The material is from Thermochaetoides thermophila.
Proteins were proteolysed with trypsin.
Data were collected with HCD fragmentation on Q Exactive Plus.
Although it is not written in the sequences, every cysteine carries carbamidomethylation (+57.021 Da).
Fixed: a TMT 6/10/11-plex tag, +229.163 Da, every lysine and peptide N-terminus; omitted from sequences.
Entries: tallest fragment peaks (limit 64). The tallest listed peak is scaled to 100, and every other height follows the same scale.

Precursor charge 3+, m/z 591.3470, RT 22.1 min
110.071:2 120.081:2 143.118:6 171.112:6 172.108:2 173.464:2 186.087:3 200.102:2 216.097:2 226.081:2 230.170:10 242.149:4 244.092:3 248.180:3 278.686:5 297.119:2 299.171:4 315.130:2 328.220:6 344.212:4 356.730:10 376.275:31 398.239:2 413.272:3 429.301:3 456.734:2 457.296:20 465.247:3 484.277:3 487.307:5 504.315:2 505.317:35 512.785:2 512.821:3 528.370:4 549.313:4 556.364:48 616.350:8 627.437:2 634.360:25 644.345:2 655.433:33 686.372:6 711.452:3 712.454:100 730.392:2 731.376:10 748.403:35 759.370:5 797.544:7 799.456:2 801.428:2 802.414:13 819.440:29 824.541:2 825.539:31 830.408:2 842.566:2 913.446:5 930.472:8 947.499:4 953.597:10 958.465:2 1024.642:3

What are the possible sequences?
NLVVGLQANEEK
Confidence in the match: 0.99

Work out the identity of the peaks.
| m/z | ion |
|---|---|
| 143.118 | GL-CO internal |
| 171.112 | GL internal |
| 172.108 | QA-CO internal |
| 186.087 | AN internal |
| 200.102 | QA internal |
| 216.097 | NE-CO internal |
| 226.081 | NE-H2O internal |
| 230.170 | intact tag |
| 242.149 | LQ internal |
| 244.092 | NE internal |
| 297.119 | ANE-H2O internal |
| 299.171 | GLQ internal |
| 315.130 | ANE internal |
| 344.212 | b1 |
| 376.275 | y1 |
| 398.239 | VGLQ internal |
| 429.301 | a2 |
| 457.296 | b2 |
| 465.247 | y6-H2O^2 |
| 487.307 | y2-H2O |
| 505.317 | y2 |
| 528.370 | a3 |
| 556.364 | b3 |
| 616.350 | y3-H2O |
| 627.437 | a4 |
| 634.360 | y3 |
| 655.433 | b4 |
| 712.454 | b5 |
| 730.392 | y4-H2O |
| 731.376 | y4-NH3 |
| 748.403 | y4 |
| 797.544 | a6 |
| 801.428 | y5-H2O |
| 802.414 | y5-NH3 |
| 819.440 | y5 |
| 825.539 | b6 |
| 930.472 | y6-NH3 |
| 947.499 | y6 |
| 953.597 | b7 |
| 1024.642 | b8 |

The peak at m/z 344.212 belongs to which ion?
m/z 344.212 is identified as b1, representing the first residue (N), charge 1+.